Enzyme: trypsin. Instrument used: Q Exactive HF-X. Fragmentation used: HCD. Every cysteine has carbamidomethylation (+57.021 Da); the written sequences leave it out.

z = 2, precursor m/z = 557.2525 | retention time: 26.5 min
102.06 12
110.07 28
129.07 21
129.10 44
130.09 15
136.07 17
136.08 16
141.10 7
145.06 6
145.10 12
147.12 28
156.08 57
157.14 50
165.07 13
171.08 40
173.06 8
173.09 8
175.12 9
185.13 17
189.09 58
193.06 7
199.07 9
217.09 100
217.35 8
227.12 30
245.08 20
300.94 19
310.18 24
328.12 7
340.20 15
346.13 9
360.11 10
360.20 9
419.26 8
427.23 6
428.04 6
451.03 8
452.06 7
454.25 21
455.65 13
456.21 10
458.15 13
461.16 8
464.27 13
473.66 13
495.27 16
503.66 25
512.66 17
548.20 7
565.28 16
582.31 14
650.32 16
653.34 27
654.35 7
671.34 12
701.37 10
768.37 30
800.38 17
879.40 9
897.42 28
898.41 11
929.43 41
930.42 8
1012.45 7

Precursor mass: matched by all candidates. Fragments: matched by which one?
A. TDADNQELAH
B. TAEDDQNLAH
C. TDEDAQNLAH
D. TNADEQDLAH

Selected: C, TDEDAQNLAH. b and y ions matched in the spectrum: 5 for A, 6 for B, 11 for C and 3 for D.

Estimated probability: 99%
Peak assignments: 102.06 -> imm E, 110.07 -> imm H, 156.08 -> y1, 189.09 -> a2, 199.07 -> b2-H2O, 217.09 -> b2, 227.12 -> y2, 328.12 -> b3-H2O, 340.20 -> y3, 346.13 -> b3, 360.11 -> int(DED), 454.25 -> y4, 461.16 -> b4, 565.28 -> y5-NH3, 582.31 -> y5, 653.34 -> y6, 768.37 -> y7, 879.40 -> y8-H2O, 897.42 -> y8, 1012.45 -> y9